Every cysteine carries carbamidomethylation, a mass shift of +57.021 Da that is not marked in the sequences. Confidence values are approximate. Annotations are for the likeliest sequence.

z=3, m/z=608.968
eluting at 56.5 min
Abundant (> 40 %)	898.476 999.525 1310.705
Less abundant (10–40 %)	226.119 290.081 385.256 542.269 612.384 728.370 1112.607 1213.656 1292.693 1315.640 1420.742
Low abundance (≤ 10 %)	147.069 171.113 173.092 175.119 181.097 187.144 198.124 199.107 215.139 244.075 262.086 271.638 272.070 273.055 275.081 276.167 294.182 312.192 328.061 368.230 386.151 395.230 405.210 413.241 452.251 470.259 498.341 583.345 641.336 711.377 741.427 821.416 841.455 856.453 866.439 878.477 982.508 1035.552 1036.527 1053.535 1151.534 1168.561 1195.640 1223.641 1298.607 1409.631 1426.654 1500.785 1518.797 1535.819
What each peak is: y1 +R 175.119; y2 +T 276.167; y3 +E 405.210; y4 +H 542.269; y4++ 271.638; y5 +V 641.336; y6 +S 728.370; y7 +I 841.455; y8 +G 898.476; y9 +T 999.525; y10 +I 1112.607; y11 +T 1213.656; y12 +P 1310.705; y14 +PQ 1535.819; b2 +EC 290.081; y11-H2O 1195.640; y12-H2O 1292.693; y13-NH3++ 711.377; y14-NH3 1518.797; b2-H2O 272.070; a2 262.086; GI internal 171.113; PT-H2O internal 181.097; TI-CO internal 187.144; PQ-CO internal 198.124; PT internal 199.107; TI internal 215.139; PQ internal 226.119; PTI-H2O internal 294.182; PTI internal 312.192; CPQ internal 386.151; PTIT internal 413.241; PTITG internal 470.259; PTITGI internal 583.345
Assignment: ECPQPTITGISVHETR - high
Molecular formula: C76H125N23O27S
Explained intensity: 75%
Precursor neutral mass: 1823.882 Da
Order not shown by the fragments: E1-C2, P3-Q4

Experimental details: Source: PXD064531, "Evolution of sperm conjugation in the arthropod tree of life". Sample details: organism: Cuerna striata; material: spermatostyles (pooled from several males); extract: SDS-PAGE gel slice, in-gel tryptic digest; fraction: gel slice 4. enzyme=trypsin. Measured on Orbitrap Fusion Lumos.